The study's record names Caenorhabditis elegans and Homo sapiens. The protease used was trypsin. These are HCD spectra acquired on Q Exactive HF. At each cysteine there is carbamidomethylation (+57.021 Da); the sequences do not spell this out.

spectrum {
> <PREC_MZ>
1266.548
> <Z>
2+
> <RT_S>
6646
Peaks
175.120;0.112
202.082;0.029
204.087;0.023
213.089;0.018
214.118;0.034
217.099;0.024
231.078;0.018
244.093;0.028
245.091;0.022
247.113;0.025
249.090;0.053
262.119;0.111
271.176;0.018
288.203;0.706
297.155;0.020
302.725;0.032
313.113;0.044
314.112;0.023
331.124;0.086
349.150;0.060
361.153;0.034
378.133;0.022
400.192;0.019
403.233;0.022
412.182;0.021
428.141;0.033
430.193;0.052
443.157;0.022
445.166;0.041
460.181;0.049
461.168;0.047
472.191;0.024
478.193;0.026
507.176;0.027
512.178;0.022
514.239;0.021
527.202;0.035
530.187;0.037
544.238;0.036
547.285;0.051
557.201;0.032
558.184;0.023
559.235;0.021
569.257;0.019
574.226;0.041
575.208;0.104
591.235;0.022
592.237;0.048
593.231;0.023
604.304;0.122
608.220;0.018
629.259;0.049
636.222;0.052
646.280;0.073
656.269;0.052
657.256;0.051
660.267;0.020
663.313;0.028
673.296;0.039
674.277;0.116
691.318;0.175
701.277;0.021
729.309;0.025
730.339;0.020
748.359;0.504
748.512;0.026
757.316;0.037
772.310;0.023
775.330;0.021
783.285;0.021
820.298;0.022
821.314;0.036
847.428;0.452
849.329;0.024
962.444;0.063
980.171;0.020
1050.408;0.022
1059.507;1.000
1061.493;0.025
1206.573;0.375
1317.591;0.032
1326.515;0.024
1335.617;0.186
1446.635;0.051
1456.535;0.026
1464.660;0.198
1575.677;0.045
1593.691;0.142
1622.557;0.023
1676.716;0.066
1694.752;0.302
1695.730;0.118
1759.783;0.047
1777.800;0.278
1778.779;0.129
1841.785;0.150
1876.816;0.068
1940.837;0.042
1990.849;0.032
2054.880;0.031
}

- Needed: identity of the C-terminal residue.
  It is arginine (R).

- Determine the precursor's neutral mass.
  The expression (m/z − 1.00728) × 2 evaluates to 2531.081 Da.

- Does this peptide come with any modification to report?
  Yes, this peptide has oxidation on M7.

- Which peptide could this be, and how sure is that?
  FNSENVM(ox)TEEEFPDVGSGGSDLR
Probability correct: 0.99
Not ruled out: none in contention

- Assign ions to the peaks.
  y(1) 175.120
internal-NS 202.082
internal-PD 213.089
internal-NV 214.118
internal-M(ox)T-H2O 231.078
internal-EN 244.093
b(2)-NH3 245.091
internal-VM(ox) 247.113
internal-M(ox)T 249.090
b(2) 262.119
y(2)-NH3 271.176
y(2) 288.203
internal-NSE-H2O 313.113
internal-NSE 331.124
b(3) 349.150
internal-NVM(ox) 361.153
internal-M(ox)TE 378.133
y(3) 403.233
internal-SENV 430.193
internal-NSEN 445.166
b(4)-H2O 460.181
b(4)-NH3 461.168
b(4) 478.193
internal-M(ox)TEE 507.176
y(5) 547.285
b(5)-H2O 574.226
b(5)-NH3 575.208
b(5) 592.237
y(6) 604.304
b(6)-H2O 673.296
b(6)-NH3 674.277
y(8) 748.359
b(7)-NH3 821.314
y(9) 847.428
y(10) 962.444
y(11) 1059.507
y(12) 1206.573
b(11) 1326.515
y(13) 1335.617
y(14) 1464.660
y(15) 1593.691
y(16) 1694.752
y(18) 1940.837
y(19) 2054.880

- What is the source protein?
  NADH-ubiquinone oxidoreductase 75 kDa subunit, mitochondrial (nuo-5, Q9N4Y8, Caenorhabditis elegans), residues 364 to 386.